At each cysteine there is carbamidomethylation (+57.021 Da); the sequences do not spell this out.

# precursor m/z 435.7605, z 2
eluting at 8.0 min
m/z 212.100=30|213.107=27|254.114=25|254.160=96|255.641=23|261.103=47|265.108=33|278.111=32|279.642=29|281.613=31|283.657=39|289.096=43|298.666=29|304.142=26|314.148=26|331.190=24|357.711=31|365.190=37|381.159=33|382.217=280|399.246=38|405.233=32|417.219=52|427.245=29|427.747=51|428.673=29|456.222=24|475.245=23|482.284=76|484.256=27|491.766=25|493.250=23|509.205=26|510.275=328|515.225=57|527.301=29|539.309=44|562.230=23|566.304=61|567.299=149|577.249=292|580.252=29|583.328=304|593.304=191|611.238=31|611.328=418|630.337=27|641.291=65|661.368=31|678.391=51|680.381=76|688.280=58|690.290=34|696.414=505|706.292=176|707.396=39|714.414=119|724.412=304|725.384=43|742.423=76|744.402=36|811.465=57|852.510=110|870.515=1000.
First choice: RPQQTLK
Confidence: 95%
Other contenders: none close
Modifications: none | Molecular formula: C37H67N13O11 | Precursor error: -2.1 ppm | Explained intensity: 62% | Bonds covered: 6 of 6 | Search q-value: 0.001 | From protein: Translocation and assembly module subunit TamA (CCNA_01675, A0A0H3C7Z3)
Peaks accounted for:
m/z 212.100=30 <unknown>|213.107=27 <unknown>|254.114=25 <unknown>|254.160=96 <b2>|255.641=23 <b4(2+)>|261.103=47 <unknown>|265.108=33 <unknown>|278.111=32 <unknown>|279.642=29 <unknown>|281.613=31 <unknown>|283.657=39 <unknown>|289.096=43 <unknown>|298.666=29 <unknown>|304.142=26 <unknown>|314.148=26 <unknown>|331.190=24 <unknown>|357.711=31 <y6(2+)>|365.190=37 <b3-NH3>|381.159=33 <unknown>|382.217=280 <b3>|399.246=38 <unknown>|405.233=32 <unknown>|417.219=52 <unknown>|427.245=29 <p-NH3(2+)>|427.747=51 <unknown>|428.673=29 <unknown>|456.222=24 <unknown>|475.245=23 <unknown>|482.284=76 <a4>|484.256=27 <unknown>|491.766=25 <unknown>|493.250=23 <b4-NH3>|509.205=26 <unknown>|510.275=328 <b4>|515.225=57 <unknown>|527.301=29 <unknown>|539.309=44 <unknown>|562.230=23 <unknown>|566.304=61 <unknown>|567.299=149 <unknown>|577.249=292 <unknown>|580.252=29 <unknown>|583.328=304 <a5>|593.304=191 <b5-H2O>|611.238=31 <unknown>|611.328=418 <b5>|630.337=27 <unknown>|641.291=65 <unknown>|661.368=31 <unknown>|678.391=51 <unknown>|680.381=76 <unknown>|688.280=58 <unknown>|690.290=34 <unknown>|696.414=505 <y6-H2O>|706.292=176 <unknown>|707.396=39 <b6-NH3>|714.414=119 <y6>|724.412=304 <b6>|725.384=43 <unknown>|742.423=76 <unknown>|744.402=36 <unknown>|811.465=57 <unknown>|852.510=110 <unknown>|870.515=1000 <p>.

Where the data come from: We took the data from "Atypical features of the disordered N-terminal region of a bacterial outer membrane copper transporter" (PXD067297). Sample organism: Caulobacter vibrioides NA1000. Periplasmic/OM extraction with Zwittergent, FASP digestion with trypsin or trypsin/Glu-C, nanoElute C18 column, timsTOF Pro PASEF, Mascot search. Conditions of this sample: strain: NA1000; medium: PYE. Proteolysis was carried out with trypsin. Run on timsTOF Pro.